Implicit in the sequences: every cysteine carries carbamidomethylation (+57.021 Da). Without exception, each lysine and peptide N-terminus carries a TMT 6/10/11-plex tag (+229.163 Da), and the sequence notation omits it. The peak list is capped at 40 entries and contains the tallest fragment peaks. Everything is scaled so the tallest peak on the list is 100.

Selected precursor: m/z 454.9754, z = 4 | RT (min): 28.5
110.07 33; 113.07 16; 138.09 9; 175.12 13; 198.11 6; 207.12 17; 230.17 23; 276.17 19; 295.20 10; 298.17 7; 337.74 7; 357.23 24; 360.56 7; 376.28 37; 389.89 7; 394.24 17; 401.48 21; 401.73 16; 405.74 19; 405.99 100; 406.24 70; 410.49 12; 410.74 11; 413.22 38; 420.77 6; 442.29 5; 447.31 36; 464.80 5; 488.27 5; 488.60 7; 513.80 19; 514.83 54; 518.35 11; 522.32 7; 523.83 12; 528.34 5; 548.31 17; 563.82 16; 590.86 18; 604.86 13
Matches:
- KSPS[Phospho]ADS[Phospho]IHTR: 60%
- KS[Phospho]PSADS[Phospho]IHTR: 35%
Source protein: Phosphatidylinositide phosphatase SAC2 (Inpp5f, Q8CDA1); Residues: 940-950; Organism: Mus musculus; Measured neutral mass: 1815.872 Da
Identified fragments under the best match:
  110.07 immonium H
  175.12 y1
  198.11 y3-H2O++
  207.12 y3++
  230.17 cleaved tag
  276.17 y2
  298.17 y5-H3PO4++
  337.74 b2++
  413.22 y3
  420.77 b4-H3PO4++
  513.80 b6-H3PO4++

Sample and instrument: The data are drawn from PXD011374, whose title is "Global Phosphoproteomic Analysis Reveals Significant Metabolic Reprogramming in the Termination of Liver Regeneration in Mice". Organism: Mus musculus. The study maps protein phosphorylation in mouse liver at day 5 after partial hepatectomy, the termination phase of liver regeneration. It compares this with control liver. Samples were TMT-labelled and pooled, fractionated by high-pH reverse-phase chromatography, and phosphopeptides were enriched before LC-MS/MS. Recorded for this sample: material: liver; extract: phosphopeptides (IMAC enrichment). The peptides result from digestion with trypsin. MS instrument: Q Exactive Plus | fragmentation: HCD.